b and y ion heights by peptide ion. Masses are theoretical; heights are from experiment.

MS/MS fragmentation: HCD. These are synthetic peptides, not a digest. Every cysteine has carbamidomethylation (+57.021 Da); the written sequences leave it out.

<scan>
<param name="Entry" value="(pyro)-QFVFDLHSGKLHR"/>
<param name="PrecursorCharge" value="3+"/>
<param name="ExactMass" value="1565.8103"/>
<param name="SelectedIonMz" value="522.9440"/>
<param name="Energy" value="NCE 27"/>
<moz>175.119 259.108 312.178 349.209 358.176 417.738 425.262 474.280 505.245 531.794 605.328 610.378 654.862 696.857 697.410 834.469</moz>
<h>4 2 2 2 11 11 2 20 2 48 100 2 18 2 5 1</h>
<ion>"y1" "b2" "y2" "y6++" "b3" "y7++" "y3" "y8++" "b4" "y9++" "y10++" "y5" "y11++" "b12++" "y6" "y7"</ion>
</scan>

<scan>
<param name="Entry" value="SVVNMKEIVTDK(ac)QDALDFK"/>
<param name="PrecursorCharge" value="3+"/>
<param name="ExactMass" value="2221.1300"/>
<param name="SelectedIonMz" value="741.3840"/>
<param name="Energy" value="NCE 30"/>
<moz>147.113 187.108 286.176 294.181 400.219 409.208 418.711 500.778 503.764 522.292 531.260 561.277 593.329 611.801 659.354 708.356 788.397 836.415 846.446 901.481 911.966 968.988 1000.550 1006.520 1018.522 1121.547 1216.624 1222.595 1321.663 1563.790</moz>
<h>35 94 19 100 13 52 3 11 24 23 19 5 47 18 11 92 60 74 14 74 5 38 45 47 50 52 15 84 20 4</h>
<ion>"y1" "b2" "b3" "y2" "b4" "y3" "y7++" "b9++" "y8++" "y4" "b5" "y9++" "y5" "y10++" "b6" "y6" "b7" "y7" "y14++" "b8" "y15++" "y16++" "b9" "y8" "y17++" "y9" "b11" "y10" "y11" "y13"</ion>
</scan>

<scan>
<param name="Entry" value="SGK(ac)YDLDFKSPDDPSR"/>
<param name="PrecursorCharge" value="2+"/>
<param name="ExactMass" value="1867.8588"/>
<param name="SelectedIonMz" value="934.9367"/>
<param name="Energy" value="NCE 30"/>
<moz>175.119 262.151 315.166 359.204 474.231 478.230 524.757 589.258 593.257 638.812 686.310 696.326 706.341 773.342 777.857 821.368 862.910 891.421 901.437 968.436 1048.506 1096.531 1163.533 1183.563 1276.617 1391.644 1395.643 1510.670 1554.707</moz>
<h>6 1 43 100 17 6 1 2 11 3 27 3 6 36 7 8 4 3 14 6 24 3 18 12 9 11 5 16 8</h>
<ion>"y1" "y2" "b3" "y3" "y4" "b4" "y9++" "y5" "b5" "y11++" "y6" "y12++" "b6" "y7" "y13++" "b7" "y14++" "y15++" "y8" "b8" "y9" "b9" "y10" "b10" "y11" "y12" "b12" "b13" "y13"</ion>
</scan>